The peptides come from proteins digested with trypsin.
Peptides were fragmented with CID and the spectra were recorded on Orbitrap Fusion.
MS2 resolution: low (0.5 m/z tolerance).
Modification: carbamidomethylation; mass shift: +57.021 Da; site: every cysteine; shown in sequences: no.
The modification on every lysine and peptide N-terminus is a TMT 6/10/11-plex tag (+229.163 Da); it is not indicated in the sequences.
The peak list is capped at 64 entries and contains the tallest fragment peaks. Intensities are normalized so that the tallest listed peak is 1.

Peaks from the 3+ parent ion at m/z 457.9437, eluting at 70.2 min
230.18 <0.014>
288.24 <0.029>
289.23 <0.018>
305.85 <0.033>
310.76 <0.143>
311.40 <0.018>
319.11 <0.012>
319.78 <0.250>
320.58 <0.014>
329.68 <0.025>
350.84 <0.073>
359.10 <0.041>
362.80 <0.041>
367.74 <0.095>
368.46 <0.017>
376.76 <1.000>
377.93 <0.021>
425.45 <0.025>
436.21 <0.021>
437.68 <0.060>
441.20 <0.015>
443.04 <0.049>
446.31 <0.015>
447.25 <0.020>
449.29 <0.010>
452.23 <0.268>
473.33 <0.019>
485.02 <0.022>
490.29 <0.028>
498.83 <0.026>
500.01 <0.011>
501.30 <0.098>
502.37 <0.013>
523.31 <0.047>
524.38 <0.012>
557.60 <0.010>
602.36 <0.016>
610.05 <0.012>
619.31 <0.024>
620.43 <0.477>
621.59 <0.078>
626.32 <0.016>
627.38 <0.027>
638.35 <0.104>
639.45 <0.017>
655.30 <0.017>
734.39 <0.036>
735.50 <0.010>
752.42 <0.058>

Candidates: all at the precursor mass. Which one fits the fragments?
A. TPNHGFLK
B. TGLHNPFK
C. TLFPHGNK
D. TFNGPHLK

Selected: B, TGLHNPFK.

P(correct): 99%
Ion assignments: y3(2+) or b4-H2O(2+) 310.76, b4(2+) 319.78, y4(2+) or b5-H2O(2+) 367.74, b5(2+) 376.76, b6(2+) 425.45, y5(2+) 436.21, p-H2O(3+) 452.23, b7(2+) 498.83, b3 501.30, b3 M+1 502.37, y2 523.31, y2 M+1 524.38, y3 620.43, y3 M+1 621.59, b4 638.35, b4 M+1 639.45, b5 752.42